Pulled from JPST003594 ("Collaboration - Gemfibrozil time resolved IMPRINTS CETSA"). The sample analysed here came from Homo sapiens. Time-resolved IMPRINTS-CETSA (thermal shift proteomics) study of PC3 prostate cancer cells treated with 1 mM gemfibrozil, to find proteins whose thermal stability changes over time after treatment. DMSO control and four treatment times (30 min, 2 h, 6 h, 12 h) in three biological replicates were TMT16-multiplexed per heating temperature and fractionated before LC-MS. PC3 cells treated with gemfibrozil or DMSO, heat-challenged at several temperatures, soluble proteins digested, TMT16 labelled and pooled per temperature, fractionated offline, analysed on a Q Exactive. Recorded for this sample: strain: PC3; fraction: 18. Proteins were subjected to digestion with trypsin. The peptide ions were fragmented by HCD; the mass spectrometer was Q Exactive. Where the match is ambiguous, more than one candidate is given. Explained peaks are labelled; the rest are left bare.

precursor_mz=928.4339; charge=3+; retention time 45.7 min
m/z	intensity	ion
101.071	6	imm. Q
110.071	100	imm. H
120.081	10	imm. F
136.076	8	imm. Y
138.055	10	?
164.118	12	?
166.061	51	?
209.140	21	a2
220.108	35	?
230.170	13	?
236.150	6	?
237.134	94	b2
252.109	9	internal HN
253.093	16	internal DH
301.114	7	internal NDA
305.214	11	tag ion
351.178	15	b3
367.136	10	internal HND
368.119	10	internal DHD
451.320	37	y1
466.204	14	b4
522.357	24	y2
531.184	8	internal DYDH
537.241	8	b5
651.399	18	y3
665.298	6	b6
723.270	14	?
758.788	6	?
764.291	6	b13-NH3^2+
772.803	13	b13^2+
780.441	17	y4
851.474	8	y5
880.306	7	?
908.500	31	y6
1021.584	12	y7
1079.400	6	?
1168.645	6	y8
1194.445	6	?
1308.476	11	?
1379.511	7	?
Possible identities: {"VHNDAQSFDYDHDAFLGAEEAK[TMTpro]": "99%"}
PTMs: a TMTpro tag on K22
Theoretical neutral mass: 2782.2795 Da
Precursor error: +0.1 ppm
Intensity explained: 74%
Bonds covered: 14 of 21
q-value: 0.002
Protein's organism: Homo sapiens
Precursor neutral mass: 2782.280 Da
Order taken from the database: V1-H2, S7-D13